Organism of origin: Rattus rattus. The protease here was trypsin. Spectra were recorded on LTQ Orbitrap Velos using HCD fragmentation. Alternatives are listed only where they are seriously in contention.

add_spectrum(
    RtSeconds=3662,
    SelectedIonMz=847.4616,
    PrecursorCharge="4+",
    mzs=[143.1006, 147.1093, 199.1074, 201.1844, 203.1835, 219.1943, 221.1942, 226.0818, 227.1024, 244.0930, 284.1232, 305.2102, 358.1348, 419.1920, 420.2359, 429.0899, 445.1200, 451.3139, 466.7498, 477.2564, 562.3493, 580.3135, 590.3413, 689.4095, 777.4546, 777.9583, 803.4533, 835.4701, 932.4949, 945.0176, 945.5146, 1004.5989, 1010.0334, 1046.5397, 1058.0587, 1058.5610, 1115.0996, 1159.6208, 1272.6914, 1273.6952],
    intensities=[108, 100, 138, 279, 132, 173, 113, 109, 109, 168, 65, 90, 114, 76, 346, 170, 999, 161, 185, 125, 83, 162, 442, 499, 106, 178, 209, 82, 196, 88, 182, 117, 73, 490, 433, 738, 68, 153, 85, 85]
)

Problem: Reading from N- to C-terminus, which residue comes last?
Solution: Lysine (K)

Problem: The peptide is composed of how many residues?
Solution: Its length is 25 residues.

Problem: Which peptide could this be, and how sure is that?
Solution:
#1 [iTRAQ8plex]-N[Deamidated]GIVNENIIPEGYDFVFRPISANAK[iTRAQ8plex]: secure, 99%

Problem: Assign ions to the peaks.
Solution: 451.3139 (y1), 1004.5989 (y7), 777.4546 (y11^2+), 945.0176 (y14^2+), 1058.0587 (y16^2+), 420.2359 (b1), 477.2564 (b2), 590.3413 (b3), 689.4095 (b4), 803.4533 (b5), 932.4949 (b6), 1046.5397 (b7), 1159.6208 (b8), 1272.6914 (b9), 562.3493 (a3), 199.1074 (internal PE-CO), 226.0818 (internal NE-H2O), 227.1024 (internal PE), 244.0930 (internal NE), 284.1232 (internal PEG), 358.1348 (internal NEN), 305.2102 (whole tag), 777.9583 (y11^2+ iso1), 945.5146 (y14^2+ iso1), 1058.5610 (y16^2+ iso1), 1273.6952 (b9 iso1)

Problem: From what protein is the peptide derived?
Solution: Vacuolar protein sorting 13 homolog A (Vps13a, A0A8I5ZVN0, Rattus norvegicus), residues 237 to 261 (shared; other genes: 1).

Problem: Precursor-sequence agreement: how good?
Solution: Calculated m/z: 847.4606; error: +1.2 ppm.

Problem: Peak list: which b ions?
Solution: b1, b2, b3, b4, b5, b6, b7, b8 and b9.